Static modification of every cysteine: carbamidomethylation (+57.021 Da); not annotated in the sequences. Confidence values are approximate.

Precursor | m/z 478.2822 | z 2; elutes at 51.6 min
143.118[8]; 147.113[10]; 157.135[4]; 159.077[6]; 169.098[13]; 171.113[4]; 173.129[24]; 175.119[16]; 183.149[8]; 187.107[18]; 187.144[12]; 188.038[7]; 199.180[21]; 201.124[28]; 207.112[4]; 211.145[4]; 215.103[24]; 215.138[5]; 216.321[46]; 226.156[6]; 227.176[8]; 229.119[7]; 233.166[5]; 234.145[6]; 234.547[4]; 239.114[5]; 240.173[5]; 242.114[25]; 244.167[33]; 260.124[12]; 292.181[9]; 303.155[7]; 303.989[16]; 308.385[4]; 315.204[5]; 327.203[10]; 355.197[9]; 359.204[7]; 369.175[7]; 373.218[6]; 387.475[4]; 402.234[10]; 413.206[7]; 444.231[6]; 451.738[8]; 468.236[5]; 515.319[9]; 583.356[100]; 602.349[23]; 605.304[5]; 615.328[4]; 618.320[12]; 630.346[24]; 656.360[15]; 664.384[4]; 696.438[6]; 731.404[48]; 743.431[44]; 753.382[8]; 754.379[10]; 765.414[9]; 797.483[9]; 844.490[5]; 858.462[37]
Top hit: SATLPLPTR
How sure: confident, 99%
PTMs: none
Molecular formula: C42H74N12O13
Calculated monoisotopic mass: 954.5498 Da
Mass error: +0.0 ppm
Share of listed intensity explained: 11%
Bond coverage: 5 of 8
Protein match: Sorbin and SH3 domain containing 1 (SORBS1, A0A3Q1LRD5)
Location: 286-294
Residues whose order the peaks leave open: S1-A2, P5-L6, P7-T8
Marked peaks:
- 175.119: y1+ +R
- 373.218: y3+ +PT
- 292.181: y5++ +PL
- 696.438: y6+ +L
- 797.483: y7+ +T
- 159.077: b2+ +SA
- 260.124: b3+ +T
- 242.114: b3-H2O+
- 355.197: b4-H2O+
Probably mixed in: VDLDISAPK (2+), giving y1+ 147.113, b2+ 215.103, y2+ 244.167, y3+ 315.204, y4+ 402.234, y5+ 515.319, y6+ 630.346, y7+ 743.431

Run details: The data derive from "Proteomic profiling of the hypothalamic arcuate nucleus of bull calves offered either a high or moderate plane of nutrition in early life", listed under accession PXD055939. The sample was sourced from Bos taurus. Conditions of this sample: material: hypothalamic arcuate nucleus. The proteins had been digested by trypsin. Instrument and fragmentation method: Q Exactive HF, HCD.